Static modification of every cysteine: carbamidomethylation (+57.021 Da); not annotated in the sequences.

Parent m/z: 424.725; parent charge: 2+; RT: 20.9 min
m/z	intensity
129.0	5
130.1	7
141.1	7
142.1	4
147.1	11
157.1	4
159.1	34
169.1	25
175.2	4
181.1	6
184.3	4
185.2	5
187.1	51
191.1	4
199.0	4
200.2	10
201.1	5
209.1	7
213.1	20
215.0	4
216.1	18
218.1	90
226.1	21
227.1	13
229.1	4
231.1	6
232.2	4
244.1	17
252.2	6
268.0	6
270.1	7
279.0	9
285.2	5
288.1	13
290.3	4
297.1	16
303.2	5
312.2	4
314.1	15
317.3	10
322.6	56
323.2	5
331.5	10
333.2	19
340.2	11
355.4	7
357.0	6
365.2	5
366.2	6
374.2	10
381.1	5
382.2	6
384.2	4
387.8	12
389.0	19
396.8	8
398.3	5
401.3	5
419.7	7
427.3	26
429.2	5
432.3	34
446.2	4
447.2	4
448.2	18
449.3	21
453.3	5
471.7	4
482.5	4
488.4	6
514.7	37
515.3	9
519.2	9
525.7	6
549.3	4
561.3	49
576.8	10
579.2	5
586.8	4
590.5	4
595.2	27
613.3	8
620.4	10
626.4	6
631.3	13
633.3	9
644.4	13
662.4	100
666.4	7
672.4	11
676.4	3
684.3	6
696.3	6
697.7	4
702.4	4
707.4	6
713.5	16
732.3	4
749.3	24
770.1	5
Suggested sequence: VSTEVDAK, 0.99
Modified residues: none
Formula: C35H61N9O15
Monoisotopic mass: 847.4287 Da
Bonds covered: 7 of 7
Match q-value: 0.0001
Measured neutral mass: 847.435 Da
Order not fixed by the main ion series: none
What each peak is: {"662.4": "y6", "218.1": "y2", "187.1": "b2", "561.3": "y5", "159.1": "a2", "432.3": "y4", "169.1": "b2-H2O", "749.3": "y7", "333.2": "y3", "288.1": "b3", "631.3": "b6", "147.1": "y1", "200.2": "y2-H2O", "613.3": "b6-H2O", "270.1": "b3-H2O", "130.1": "y1-NH3", "684.3": "b7-H2O", "702.4": "b7"}

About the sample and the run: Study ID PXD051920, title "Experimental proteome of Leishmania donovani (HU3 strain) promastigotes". Organism: Leishmania donovani. Experimental condition: strain: HU3; material: promastigote cells; time: mid-logarithmic growth phase; medium: RPMI with 10% fetal bovine serum and hemin. The protein sample was treated with trypsin for digestion. Data were collected on LTQ Orbitrap Velos. Fragment masses are of low resolution, good to about 0.5 m/z.